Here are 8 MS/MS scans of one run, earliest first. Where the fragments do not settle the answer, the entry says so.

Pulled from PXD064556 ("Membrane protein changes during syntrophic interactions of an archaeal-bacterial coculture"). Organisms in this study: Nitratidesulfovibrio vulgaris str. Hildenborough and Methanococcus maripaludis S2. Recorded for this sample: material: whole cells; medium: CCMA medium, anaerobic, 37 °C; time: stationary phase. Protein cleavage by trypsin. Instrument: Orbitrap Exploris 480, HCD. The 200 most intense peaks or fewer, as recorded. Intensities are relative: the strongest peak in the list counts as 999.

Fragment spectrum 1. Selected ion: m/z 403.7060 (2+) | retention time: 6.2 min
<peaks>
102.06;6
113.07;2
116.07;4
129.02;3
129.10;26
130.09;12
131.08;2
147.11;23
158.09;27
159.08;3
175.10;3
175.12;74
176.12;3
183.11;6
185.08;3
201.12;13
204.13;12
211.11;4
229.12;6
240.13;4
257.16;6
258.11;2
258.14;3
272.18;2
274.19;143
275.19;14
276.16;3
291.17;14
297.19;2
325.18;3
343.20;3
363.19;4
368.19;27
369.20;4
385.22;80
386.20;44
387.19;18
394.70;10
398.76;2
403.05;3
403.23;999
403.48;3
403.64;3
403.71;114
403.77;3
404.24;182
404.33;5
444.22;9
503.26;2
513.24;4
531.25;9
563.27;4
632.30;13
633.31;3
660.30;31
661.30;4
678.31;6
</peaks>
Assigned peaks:
y(1)+ 147.11
y(2)+ 276.16
y(3)+ 363.19
y(5)+ 563.27
b(4)+ 444.22
b(5)+ 531.25
b(6)+ 660.30
y(1)-H2O+ 129.10
y(1)-NH3+ 130.09
y(2)-H2O+ 258.14
b(5)-H2O+ 513.24
a(5)+ 503.26
a(6)+ 632.30
precursor-H2O++ 394.70
precursor++ 403.71
imm. E 102.06
a(6)+ isotope 633.31
b(6)+ isotope 661.30
Candidate sequences: {"SRAESEK": 0.75, "something unlisted": 0.25}
Precursor neutral mass: 805.397 Da

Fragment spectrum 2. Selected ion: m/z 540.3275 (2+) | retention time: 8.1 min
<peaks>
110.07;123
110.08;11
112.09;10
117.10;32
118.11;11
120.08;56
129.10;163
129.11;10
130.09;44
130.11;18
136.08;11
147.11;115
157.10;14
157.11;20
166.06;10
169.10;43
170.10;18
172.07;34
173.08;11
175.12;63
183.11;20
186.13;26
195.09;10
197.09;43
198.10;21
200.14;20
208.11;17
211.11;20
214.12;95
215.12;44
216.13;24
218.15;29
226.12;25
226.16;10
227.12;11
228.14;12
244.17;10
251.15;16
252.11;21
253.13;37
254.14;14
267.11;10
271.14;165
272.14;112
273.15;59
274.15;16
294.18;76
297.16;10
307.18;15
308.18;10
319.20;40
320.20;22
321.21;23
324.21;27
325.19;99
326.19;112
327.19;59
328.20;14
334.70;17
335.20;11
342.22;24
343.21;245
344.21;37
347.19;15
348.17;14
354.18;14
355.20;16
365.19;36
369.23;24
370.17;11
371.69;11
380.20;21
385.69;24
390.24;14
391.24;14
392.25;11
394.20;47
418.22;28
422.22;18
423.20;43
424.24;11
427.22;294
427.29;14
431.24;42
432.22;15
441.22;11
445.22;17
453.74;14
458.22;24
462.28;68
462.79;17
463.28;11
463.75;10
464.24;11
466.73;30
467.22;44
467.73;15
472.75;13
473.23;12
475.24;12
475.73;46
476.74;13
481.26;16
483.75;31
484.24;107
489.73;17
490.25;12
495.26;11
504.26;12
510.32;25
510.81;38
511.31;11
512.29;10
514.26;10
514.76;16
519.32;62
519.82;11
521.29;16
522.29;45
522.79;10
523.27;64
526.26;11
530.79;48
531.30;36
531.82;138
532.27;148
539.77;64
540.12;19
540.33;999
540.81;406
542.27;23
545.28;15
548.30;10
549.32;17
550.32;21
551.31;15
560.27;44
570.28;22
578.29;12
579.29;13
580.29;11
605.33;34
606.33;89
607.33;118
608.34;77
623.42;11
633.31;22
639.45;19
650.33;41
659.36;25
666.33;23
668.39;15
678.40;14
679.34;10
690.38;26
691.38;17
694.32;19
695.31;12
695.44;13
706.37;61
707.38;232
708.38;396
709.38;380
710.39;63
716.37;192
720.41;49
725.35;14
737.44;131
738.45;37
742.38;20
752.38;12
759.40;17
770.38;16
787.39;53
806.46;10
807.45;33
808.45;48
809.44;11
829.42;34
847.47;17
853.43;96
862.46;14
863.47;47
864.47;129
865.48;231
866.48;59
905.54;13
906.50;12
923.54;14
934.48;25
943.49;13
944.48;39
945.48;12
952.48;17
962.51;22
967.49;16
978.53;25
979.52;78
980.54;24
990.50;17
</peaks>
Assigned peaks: -
Candidate sequences: unassigned
Precursor neutral mass: 1078.640 Da

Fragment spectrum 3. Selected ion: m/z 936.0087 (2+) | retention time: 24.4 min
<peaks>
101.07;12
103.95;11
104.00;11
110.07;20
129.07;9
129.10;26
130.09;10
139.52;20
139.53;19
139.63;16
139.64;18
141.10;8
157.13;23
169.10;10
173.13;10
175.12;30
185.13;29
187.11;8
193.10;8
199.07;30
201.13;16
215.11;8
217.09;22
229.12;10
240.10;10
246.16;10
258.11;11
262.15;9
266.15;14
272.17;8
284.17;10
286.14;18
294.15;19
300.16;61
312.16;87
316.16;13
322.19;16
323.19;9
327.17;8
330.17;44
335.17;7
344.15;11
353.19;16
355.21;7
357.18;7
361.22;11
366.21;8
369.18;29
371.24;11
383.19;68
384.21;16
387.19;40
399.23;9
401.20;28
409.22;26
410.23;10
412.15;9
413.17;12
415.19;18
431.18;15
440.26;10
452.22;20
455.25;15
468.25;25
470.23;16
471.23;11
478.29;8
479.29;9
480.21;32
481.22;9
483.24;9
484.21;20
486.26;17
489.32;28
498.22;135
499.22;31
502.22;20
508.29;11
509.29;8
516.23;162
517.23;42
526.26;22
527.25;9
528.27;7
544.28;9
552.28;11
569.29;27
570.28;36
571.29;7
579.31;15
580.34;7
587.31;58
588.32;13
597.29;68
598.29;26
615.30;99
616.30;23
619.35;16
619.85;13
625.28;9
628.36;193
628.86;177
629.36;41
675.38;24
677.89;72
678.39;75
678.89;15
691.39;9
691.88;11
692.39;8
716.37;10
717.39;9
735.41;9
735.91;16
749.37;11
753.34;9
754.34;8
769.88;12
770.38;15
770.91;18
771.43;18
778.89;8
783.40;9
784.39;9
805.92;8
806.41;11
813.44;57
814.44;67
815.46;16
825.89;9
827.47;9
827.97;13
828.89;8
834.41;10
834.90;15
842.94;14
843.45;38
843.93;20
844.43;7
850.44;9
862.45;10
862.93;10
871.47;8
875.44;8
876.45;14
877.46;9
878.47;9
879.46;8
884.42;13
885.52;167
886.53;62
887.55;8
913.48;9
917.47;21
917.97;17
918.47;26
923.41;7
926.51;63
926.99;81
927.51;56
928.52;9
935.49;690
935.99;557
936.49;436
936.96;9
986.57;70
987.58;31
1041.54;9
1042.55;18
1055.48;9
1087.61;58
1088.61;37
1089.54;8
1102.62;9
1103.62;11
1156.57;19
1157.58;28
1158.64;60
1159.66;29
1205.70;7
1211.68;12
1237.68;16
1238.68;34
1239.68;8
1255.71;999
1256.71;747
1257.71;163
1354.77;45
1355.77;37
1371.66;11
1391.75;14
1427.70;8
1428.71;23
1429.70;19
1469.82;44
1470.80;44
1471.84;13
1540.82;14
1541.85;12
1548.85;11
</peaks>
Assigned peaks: -
Candidate sequences: not identified
Precursor neutral mass: 1870.003 Da

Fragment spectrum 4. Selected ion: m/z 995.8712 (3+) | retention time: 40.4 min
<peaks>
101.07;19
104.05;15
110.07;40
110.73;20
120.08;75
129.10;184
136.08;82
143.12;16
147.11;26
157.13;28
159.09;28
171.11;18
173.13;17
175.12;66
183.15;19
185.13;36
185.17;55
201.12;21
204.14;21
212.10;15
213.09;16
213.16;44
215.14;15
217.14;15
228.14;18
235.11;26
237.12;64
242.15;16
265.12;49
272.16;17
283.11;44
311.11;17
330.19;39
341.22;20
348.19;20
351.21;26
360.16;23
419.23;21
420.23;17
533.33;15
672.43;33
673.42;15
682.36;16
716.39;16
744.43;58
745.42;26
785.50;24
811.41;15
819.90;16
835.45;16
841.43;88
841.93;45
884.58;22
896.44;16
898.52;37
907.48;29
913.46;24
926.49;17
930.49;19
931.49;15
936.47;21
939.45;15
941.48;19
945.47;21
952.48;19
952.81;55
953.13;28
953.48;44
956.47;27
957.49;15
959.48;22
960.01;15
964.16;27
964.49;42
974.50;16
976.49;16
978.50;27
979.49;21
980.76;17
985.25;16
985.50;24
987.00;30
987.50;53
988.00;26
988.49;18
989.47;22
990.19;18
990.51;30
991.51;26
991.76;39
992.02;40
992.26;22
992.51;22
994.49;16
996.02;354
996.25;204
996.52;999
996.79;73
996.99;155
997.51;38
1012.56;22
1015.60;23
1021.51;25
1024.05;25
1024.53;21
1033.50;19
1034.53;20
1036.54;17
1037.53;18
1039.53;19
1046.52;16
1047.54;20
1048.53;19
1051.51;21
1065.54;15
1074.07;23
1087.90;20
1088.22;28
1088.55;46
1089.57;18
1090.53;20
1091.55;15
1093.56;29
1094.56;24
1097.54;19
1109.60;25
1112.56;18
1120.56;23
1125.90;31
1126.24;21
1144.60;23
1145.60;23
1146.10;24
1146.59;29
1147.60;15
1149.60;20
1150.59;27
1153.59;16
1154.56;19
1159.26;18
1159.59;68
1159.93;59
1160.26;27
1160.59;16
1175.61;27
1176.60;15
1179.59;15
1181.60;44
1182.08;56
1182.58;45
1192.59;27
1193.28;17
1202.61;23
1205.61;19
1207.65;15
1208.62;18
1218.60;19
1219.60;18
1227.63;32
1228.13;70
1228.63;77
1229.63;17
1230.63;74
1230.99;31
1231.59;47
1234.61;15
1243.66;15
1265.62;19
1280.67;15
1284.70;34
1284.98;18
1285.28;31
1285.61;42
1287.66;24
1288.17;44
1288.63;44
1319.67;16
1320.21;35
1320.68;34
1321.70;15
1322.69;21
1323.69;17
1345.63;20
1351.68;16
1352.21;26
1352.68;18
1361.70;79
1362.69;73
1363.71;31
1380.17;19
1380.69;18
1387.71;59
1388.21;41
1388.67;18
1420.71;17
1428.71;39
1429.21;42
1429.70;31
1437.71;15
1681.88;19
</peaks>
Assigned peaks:
y(1)+ 147.11
y(5)+ 533.33
y(7)+ 744.43
y(8)+ 907.48
y(9)+ 1036.54
y(10)+ 1149.60
y(12)+ 1361.70
y(22)++ 1227.63
y(24)++ 1319.67
b(2)+ 235.11
b(3)+ 348.19
b(4)+ 419.23
y(1)-H2O+ 129.10
y(4)-NH3++ 215.14
b(3)-H2O+ 330.19
b(9)-H2O+ 978.50
b(10)-H2O+ 1065.54
b(13)-NH3+ 1380.69
b(20)-H2O++ 1112.56
b(22)-NH3++ 1218.60
precursor-NH3+++ 990.19
imm. F 120.08
imm. Y 136.08
b(9)-H2O+ isotope 979.49
precursor-NH3+++ isotope 990.51
y(10)+ isotope 1150.59
y(22)++ isotope 1228.13
y(22)++ 2nd isotope 1228.63
y(12)+ isotope 1362.69
y(12)+ 2nd isotope 1363.71
Candidate sequences: {"FSIALYDVSSSNLKVPDIEYPNSVSIK": 0.85, "something unlisted": 0.15}
Cleavages seen: 11 of 26 | Protein: DNA polymerase sliding clamp (pcn, Q6LWJ8) | Residues: 109-135 | Precursor neutral mass: 2984.592 Da | Residues whose order the peaks leave open: F1-S2, Y6-V15, P16-D17, P21-N22, S23-I26

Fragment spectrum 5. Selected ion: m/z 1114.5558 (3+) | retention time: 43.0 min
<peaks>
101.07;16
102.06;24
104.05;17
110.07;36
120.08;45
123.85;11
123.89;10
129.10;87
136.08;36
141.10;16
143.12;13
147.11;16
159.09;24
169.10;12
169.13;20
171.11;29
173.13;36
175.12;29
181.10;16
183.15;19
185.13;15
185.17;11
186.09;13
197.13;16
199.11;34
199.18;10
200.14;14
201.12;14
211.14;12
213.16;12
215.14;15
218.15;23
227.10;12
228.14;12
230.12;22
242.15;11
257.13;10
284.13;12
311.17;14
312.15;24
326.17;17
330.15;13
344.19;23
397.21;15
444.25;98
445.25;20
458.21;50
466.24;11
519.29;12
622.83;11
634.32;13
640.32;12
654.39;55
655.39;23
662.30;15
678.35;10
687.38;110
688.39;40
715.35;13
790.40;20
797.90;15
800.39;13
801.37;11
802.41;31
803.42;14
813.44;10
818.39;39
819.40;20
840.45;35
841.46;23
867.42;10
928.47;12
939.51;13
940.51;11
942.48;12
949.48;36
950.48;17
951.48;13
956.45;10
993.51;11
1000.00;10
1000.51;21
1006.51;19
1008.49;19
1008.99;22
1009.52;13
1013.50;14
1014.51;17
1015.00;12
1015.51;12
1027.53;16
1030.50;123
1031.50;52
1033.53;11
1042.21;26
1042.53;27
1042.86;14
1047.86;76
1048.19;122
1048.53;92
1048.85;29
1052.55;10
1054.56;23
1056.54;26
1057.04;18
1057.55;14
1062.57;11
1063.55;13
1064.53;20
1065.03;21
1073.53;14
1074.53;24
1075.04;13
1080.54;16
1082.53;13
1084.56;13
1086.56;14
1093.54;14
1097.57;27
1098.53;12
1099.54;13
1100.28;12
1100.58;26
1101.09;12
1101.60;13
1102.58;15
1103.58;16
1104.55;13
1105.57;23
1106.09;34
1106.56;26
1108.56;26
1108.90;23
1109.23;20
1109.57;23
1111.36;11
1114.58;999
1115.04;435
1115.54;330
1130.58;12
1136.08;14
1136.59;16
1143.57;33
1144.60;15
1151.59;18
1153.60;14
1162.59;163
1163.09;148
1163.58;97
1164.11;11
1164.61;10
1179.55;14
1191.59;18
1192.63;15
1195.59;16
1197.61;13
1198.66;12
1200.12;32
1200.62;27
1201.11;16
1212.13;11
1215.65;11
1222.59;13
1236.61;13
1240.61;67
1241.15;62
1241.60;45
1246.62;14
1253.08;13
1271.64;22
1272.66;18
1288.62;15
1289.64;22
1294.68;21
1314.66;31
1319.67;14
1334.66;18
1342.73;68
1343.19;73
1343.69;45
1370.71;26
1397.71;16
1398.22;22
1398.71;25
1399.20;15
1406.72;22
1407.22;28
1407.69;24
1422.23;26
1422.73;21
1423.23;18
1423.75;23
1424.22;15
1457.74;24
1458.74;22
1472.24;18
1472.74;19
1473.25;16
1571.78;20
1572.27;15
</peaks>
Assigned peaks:
y(1)+ 175.12
y(3)++ 181.10
y(12)+ 1030.50
y(14)+ 1271.64
y(15)+ 1370.71
y(16)+ 1457.74
y(17)++ 797.90
y(22)++ 1064.53
y(24)++ 1162.59
y(25)++ 1212.13
y(29)++ 1406.72
y(30)++ 1472.24
y(31)+++ 1015.51
y(32)+++ 1047.86
b(2)+ 201.12
b(7)+ 715.35
y(29)-H2O++ 1397.71
b(6)-H2O+ 640.32
b(11)-NH3+ 1098.53
b(12)-NH3+ 1197.61
a(2)+ 173.13
precursor-H2O+++ 1108.56
internal GGL 228.14
internal PTM 330.15
internal PTMQ 458.21
internal PTMQGF 662.30
imm. Q 101.07
imm. E 102.06
imm. M 104.05
imm. H 110.07
imm. F 120.08
y(12)+ isotope 1031.50
y(32)+++ isotope 1048.19
y(32)+++ 2nd isotope 1048.53
y(32)+++ 3rd isotope 1048.85
y(22)++ isotope 1065.03
b(11)-NH3+ isotope 1099.54
precursor-H2O+++ isotope 1108.90
precursor-H2O+++ 2nd isotope 1109.23
precursor-H2O+++ 3rd isotope 1109.57
y(24)++ isotope 1163.09
y(24)++ 2nd isotope 1163.58
y(29)-H2O++ isotope 1398.22
y(29)++ isotope 1407.22
y(16)+ isotope 1458.74
y(30)++ isotope 1472.74
y(30)++ 2nd isotope 1473.25
Candidate sequences: {"SIPTMQGFGVPVVFDATHSVQLPGGLGGSSGGER": 0.90}
Cleavages seen: 15 of 33 | Protein: 2-dehydro-3-deoxyphosphooctonate aldolase (kdsA, P61654) | Residues: 181-214 | Precursor neutral mass: 3340.646 Da | Residues whose order the peaks leave open: S1-I2, Q6-G7, F8-G9, P11-V12, V13-T17, Q21-L22, P23-G31, G32-E33

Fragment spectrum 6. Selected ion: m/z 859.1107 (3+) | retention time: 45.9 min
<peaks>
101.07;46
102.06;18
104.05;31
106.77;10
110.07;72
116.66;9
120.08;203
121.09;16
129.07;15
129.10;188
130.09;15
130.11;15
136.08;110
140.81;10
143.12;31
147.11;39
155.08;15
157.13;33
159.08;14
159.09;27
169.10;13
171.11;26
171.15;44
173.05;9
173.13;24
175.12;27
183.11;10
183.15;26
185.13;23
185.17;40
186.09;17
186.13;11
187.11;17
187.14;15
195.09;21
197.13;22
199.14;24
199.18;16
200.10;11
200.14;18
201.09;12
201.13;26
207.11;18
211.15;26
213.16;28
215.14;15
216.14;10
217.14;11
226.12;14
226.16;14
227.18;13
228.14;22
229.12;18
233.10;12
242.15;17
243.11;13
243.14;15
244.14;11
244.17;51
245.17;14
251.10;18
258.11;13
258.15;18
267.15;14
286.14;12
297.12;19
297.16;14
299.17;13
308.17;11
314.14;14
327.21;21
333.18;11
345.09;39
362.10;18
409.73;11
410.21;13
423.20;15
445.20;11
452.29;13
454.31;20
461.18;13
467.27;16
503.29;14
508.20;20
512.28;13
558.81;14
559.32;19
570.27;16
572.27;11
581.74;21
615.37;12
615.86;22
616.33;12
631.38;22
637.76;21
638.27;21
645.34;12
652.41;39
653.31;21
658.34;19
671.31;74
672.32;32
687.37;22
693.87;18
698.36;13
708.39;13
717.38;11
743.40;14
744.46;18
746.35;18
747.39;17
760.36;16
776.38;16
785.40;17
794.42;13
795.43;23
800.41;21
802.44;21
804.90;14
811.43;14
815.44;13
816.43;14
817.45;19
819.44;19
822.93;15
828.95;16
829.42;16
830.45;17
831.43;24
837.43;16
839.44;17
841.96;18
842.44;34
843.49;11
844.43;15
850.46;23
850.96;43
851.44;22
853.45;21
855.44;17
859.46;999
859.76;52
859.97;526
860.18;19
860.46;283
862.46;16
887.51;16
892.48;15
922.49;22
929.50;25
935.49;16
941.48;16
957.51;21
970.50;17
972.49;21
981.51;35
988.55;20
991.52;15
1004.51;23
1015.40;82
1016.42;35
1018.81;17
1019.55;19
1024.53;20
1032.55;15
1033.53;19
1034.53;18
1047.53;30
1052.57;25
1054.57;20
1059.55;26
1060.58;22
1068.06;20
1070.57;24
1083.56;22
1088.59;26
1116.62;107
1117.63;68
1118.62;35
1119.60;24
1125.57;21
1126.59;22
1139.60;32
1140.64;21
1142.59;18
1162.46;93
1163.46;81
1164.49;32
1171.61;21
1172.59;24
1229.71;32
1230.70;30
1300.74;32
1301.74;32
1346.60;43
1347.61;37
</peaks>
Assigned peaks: -
Candidate sequences: unassigned
Precursor neutral mass: 2574.310 Da

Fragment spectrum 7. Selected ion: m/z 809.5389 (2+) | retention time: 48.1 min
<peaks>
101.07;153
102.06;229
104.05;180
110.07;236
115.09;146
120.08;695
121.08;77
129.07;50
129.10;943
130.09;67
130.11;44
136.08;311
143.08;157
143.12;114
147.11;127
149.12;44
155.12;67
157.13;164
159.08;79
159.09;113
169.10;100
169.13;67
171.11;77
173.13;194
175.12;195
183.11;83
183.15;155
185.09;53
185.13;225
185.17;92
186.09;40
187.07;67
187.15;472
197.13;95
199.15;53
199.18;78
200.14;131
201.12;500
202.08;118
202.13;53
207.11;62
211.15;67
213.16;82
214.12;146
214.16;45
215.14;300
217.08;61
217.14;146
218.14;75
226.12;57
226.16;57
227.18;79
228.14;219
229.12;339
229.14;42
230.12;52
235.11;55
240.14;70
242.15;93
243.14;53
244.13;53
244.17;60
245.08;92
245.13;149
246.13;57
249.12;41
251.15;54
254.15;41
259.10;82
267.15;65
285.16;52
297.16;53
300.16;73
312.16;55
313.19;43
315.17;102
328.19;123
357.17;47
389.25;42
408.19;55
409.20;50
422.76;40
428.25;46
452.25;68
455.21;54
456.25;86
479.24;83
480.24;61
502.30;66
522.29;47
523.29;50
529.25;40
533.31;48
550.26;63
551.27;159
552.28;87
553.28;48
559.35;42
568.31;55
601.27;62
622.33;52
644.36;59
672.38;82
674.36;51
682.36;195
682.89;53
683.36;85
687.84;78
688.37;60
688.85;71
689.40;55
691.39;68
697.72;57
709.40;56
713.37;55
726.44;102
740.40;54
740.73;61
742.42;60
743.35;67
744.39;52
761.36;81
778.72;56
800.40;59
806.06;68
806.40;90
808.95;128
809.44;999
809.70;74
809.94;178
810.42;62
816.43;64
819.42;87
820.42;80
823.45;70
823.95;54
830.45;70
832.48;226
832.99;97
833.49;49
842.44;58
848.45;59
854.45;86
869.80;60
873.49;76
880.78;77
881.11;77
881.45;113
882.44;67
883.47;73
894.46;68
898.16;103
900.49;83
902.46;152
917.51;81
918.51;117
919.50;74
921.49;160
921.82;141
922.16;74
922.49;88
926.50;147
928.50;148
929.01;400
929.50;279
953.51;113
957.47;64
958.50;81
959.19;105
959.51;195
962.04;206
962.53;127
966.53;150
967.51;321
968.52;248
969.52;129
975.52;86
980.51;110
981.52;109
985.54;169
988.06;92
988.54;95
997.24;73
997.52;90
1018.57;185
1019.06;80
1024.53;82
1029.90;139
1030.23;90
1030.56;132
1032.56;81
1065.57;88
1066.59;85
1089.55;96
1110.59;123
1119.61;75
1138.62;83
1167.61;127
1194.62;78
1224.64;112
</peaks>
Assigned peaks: -
Candidate sequences: none found
Precursor neutral mass: 1617.063 Da

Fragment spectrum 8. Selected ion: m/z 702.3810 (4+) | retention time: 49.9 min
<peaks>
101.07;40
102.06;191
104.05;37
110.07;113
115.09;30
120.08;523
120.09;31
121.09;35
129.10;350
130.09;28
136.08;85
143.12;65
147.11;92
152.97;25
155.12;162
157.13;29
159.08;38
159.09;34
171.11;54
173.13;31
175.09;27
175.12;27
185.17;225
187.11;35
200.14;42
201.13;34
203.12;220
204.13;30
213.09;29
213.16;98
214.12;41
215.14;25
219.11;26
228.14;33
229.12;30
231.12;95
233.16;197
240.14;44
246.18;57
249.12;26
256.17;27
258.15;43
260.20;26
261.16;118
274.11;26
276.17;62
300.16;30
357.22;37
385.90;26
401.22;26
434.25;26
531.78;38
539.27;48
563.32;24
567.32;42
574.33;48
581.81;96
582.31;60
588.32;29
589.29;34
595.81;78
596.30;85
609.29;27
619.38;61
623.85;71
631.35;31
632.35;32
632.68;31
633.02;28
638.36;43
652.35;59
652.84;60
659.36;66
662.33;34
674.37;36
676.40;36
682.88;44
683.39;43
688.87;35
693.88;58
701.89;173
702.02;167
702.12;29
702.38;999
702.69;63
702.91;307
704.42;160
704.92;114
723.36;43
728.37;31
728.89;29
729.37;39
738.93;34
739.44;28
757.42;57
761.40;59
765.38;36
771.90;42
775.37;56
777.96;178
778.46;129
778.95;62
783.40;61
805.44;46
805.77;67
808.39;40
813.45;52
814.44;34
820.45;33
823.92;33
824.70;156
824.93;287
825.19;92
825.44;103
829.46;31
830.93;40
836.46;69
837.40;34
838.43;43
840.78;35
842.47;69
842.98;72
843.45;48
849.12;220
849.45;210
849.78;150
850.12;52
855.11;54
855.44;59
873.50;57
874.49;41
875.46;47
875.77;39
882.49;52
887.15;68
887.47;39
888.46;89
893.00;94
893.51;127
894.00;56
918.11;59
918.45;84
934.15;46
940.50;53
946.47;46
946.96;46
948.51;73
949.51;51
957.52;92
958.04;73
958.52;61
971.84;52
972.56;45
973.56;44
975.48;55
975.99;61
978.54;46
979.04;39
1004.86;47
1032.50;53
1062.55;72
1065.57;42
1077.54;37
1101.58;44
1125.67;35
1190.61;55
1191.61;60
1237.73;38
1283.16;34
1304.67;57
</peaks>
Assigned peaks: -
Candidate sequences: none found
Precursor neutral mass: 2805.495 Da